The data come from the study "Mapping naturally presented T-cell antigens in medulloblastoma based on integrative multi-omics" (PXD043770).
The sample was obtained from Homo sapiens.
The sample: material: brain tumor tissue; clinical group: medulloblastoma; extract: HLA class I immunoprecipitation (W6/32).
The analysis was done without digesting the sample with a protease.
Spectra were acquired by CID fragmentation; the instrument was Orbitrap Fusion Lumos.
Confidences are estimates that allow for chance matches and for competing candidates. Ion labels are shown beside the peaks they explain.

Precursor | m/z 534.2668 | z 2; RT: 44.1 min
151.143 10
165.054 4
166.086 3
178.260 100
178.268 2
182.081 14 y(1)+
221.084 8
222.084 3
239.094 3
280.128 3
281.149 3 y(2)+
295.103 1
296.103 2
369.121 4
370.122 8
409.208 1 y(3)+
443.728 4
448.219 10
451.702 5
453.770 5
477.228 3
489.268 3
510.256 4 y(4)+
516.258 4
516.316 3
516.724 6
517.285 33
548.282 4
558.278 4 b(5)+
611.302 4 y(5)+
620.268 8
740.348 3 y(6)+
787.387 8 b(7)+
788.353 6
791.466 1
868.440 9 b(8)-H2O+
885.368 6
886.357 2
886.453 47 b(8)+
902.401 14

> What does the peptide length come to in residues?
Residue count: 9.

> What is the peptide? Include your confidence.
EVVETTQVY [confident, 99%]